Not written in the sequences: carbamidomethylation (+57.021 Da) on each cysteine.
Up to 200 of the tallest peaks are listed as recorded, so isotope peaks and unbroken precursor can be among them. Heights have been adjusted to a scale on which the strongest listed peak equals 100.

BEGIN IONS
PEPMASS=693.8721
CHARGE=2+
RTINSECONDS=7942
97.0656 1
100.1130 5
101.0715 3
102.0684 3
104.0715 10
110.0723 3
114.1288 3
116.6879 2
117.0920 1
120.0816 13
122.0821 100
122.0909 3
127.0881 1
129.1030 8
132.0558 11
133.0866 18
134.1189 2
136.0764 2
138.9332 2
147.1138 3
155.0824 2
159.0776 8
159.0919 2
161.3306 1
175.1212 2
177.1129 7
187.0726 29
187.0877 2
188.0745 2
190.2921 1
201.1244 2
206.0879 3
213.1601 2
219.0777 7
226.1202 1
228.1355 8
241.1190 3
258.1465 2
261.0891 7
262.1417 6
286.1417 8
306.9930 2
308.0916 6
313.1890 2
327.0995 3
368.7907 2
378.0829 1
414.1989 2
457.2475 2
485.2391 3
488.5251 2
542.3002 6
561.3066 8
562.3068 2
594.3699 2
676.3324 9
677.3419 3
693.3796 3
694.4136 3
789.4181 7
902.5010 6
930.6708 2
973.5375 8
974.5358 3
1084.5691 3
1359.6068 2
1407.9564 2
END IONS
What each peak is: 187.0726 [b_2], 676.3324 [y_5], 129.1030 [y_1-H2O], 286.1417 [b_3], 159.0776 [a_2], 973.5375 [y_8], 561.3066 [y_4], 789.4181 [y_6], 542.3002 [y_9-H2O^2], 902.5010 [y_7], 262.1417 [y_2], 974.5358 [y_8 13C], 677.3419 [y_5 13C], 147.1138 [y_1], 1084.5691 [y_9-NH3], 485.2391 [b_5], 101.0715 [Imm-Q], 159.0919 [Imm-W], 562.3068 [y_4 13C], 313.1890 [int QAL], 258.1465 [a_3], 414.1989 [b_4], 188.0745 [b_2 13C]
Proposed peptide: DAVQALIDWLDK [firm]
Mods: none; Theoretical neutral mass: 1385.7191 Da; Precursor error: +7.6 ppm; Matched intensity: 34%; Bonds covered: 9 of 11; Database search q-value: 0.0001; Observed mass: 1385.730 Da; Order not fixed by the main ion series: D1-A2, W9-L10

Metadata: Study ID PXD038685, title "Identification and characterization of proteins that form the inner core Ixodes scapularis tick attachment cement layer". The study covers Ixodes scapularis and Oryctolagus cuniculus. Experimental condition: extract: urea protein extract, trypsin digest. Proteolysis: trypsin. Data were collected on Q Exactive HF.